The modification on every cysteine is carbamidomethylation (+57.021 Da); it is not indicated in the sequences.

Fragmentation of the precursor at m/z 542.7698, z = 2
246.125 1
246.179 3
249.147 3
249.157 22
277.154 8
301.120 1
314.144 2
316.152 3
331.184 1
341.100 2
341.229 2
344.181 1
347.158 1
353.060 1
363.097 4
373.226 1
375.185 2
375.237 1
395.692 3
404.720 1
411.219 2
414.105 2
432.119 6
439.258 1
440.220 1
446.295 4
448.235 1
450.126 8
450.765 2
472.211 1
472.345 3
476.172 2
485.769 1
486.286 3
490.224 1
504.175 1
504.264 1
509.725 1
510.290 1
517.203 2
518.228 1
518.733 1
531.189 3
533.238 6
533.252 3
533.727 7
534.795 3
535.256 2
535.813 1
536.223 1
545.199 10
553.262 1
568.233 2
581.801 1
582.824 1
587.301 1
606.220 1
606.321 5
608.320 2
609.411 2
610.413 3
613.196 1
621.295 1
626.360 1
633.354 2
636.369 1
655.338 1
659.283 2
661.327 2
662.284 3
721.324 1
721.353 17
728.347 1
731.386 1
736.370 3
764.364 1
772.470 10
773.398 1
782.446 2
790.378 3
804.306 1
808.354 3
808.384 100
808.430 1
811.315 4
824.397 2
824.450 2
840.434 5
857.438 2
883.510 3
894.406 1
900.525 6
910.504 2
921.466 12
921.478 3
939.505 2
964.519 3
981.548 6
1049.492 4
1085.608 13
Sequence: YISDCSIVK, probability 0.99
Mods: only the fixed ones
Chemical formula: C47H77N11O16S
Share of listed intensity explained: 47%
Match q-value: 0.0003
Taxon: Saccharomyces cerevisiae
Precursor neutral mass: 1083.525 Da
What each peak is: 246.179 -> y2, 446.295 -> y4, 606.321 -> y5, 721.353 -> y6, 808.384 -> y7, 921.466 -> y8, 277.154 -> b2, 790.378 -> y7-H2O, 395.692 -> y7-H2O++, 249.157 -> a2, 363.097 -> int. SDC, 450.126 -> int. SDCS

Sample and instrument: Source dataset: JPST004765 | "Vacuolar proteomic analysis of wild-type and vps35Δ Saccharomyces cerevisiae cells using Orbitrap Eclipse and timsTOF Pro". Derived from Saccharomyces cerevisiae. Sample conditions: strain: BY4741; material: isolated vacuoles; genotype: wild type; time: stationary phase. Proteins were proteolysed with trypsin.